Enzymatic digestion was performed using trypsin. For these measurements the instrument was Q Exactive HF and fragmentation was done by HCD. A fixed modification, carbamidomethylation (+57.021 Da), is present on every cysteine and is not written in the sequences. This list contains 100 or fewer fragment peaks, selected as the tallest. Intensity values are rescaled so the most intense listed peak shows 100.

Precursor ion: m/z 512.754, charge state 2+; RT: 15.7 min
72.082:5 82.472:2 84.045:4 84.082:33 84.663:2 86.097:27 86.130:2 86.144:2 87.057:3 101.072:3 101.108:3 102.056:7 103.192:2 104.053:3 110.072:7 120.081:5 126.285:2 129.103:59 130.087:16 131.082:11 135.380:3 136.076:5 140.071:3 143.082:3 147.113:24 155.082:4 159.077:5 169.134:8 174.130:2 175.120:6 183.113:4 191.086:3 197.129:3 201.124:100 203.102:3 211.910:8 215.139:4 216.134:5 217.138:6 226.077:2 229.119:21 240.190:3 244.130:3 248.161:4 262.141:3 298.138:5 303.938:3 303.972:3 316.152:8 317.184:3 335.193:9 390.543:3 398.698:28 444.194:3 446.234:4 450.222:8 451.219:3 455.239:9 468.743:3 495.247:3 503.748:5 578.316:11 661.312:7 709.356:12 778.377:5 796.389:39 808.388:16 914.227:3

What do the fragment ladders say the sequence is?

Precursor neutral mass is 1023.493 Da (m/z 512.754, charge state 2+).

y series (read from the C-terminus; start 19.018, water plus a proton):
y1 147.113: +128.095 = K
y2 248.161: +101.048 = T
y3 335.193: +87.032 = S
y4 450.222: +115.029 = D
y5 578.316: +128.094 = K
y6 709.356: +131.040 = M
y7 796.389: +87.033 = S
Whole peptide (MH+) minus the last y ion: 228.11 = a gap (could be D + L/I, or E + V, or M + P, in either order)

Reading from the N-terminal end, the b series starts at a proton (1.007):
b2 229.119: +228.112 = a gap (could be D + L/I, or E + V, or M + P, in either order)
b3 316.152: +87.033 = S

What the steps support is <228.112>SMKDSTK; they leave the rest open.

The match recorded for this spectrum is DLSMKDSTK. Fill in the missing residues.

228.112 = DL (calculated 228.111)
Whole peptide: calculated 1023.491 Da, measured 1023.493.

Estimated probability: 99%
Assigned peaks: imm. K-NH3 = 84.082 | imm. L/I = 86.097 | imm. K = 101.108 | imm. M = 104.053 | y1-H2O = 129.103 | y1-NH3 = 130.087 | y1 = 147.113 | a2 = 201.124 | internal-KD-CO = 216.134 | b2 = 229.119 | internal-KD = 244.130 | y2 = 248.161 | b3-H2O = 298.138 | b3 = 316.152 | y3-H2O = 317.184 | y3 = 335.193 | y7++ = 398.698 | y8-H2O++ = 446.234 | y4 = 450.222 | y8++ = 455.239 | precursor-H2O++ = 503.748 | y5 = 578.316 | y6 = 709.356 | y7-H2O = 778.377 | y7 = 796.389